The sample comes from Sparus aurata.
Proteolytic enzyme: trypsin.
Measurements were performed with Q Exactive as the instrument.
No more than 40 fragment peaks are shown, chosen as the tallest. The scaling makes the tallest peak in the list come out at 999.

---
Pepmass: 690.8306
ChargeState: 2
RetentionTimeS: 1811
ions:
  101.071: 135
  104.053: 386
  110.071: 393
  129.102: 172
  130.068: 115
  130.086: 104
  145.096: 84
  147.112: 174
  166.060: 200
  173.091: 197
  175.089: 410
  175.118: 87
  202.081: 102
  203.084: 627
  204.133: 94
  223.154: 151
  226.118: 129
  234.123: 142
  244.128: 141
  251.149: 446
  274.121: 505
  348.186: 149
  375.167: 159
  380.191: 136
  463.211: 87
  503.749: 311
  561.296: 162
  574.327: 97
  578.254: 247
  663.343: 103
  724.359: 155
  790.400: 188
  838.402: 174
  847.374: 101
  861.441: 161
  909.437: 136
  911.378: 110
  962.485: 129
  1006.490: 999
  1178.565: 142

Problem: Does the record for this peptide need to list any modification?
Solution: None to report.

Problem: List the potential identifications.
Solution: MADTTASEGLQTR (0.90)

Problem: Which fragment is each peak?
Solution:
m/z 203.084: b(2)
m/z 175.089: a(2)
m/z 104.053: Imm-M
m/z 790.400: y(7)
m/z 861.441: y(8)
m/z 1178.565: y(11)
m/z 101.071: Imm-Q
m/z 962.485: y(9)
m/z 574.327: y(5)
m/z 175.118: y(1)
Further peaks fit a co-eluting peptide: MAATPANYGNSGVK, 2+, precursor 690.83. Ions: y(1) 147.112, b(3) 274.121, b(4) 375.167, y(6) 561.296, y(7) 724.359, y(8) 838.402, y(9) 909.437, y(10) 1006.490